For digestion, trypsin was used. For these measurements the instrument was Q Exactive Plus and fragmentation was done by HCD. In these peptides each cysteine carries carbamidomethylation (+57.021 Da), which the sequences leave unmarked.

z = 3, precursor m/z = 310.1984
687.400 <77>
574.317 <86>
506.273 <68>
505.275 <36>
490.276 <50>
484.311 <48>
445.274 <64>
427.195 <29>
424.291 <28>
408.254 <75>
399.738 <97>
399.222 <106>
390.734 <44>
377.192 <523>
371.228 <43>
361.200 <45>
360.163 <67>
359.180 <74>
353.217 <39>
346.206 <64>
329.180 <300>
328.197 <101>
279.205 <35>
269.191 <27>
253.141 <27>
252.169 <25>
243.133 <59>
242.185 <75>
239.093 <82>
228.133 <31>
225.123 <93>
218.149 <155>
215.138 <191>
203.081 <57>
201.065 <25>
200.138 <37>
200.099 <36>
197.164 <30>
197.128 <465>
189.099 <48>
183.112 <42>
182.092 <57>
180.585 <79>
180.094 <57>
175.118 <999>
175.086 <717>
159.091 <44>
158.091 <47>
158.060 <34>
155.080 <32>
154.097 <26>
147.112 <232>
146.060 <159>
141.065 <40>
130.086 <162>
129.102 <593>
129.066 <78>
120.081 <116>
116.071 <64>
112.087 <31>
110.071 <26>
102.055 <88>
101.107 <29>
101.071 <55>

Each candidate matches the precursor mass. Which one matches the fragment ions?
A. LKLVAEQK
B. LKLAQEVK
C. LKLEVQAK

It is C, LKLEVQAK.

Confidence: 99%
What each peak is: 101.071 is imm(Q) | 101.107 is imm(K) | 102.055 is imm(E) | 129.102 is y1-H2O | 130.086 is y1-NH3 | 147.112 is y1 | 200.138 is y2-H2O | 218.149 is y2 | 242.185 is b2 | 328.197 is y3-H2O | 329.180 is y3-NH3 | 346.206 is y3 | 399.738 is y7-NH3++ | 408.254 is y7++ | 445.274 is y4 | 484.311 is b4 | 574.317 is y5 | 687.400 is y6